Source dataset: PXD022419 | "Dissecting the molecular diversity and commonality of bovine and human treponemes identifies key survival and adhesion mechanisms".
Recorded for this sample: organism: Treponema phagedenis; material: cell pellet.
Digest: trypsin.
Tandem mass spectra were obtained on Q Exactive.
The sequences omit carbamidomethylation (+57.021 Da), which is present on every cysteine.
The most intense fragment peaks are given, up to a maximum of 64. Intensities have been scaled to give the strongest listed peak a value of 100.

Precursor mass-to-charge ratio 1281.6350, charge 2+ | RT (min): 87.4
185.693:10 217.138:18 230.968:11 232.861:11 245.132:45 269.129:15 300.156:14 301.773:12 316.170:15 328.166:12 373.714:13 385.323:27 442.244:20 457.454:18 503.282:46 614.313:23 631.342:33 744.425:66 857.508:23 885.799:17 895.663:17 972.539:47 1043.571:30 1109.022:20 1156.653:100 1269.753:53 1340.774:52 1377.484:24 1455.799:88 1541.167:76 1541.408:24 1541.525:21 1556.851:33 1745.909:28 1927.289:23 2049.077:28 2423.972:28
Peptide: IMAADSNDSTTDAILADIIQNLEK (0.99)
Modified residues: none | Formula: C107H180N28O42S | Precursor mass error: +0.9 ppm | Backbone bonds with an ion: 13 of 23 | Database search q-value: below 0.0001 | Protein match: Antigen TyF1 (FUT82_14230, A0A0B7GSH7) | Residues: 112-135 | Observed mass: 2561.255 Da | Order taken from the database: I1-M2, A4-T10, N21-K24
What each peak is: a2 (217.138) | b2 (245.132) | internal DAI (300.156) | b3 (316.170) | y4 (503.282) | y5-NH3 (614.313) | y5 (631.342) | y6 (744.425) | y7 (857.508) | y8 (972.539) | y9 (1043.571) | y10 (1156.653) | y11 (1269.753) | y12 (1340.774) | y13 (1455.799) | y14 (1556.851)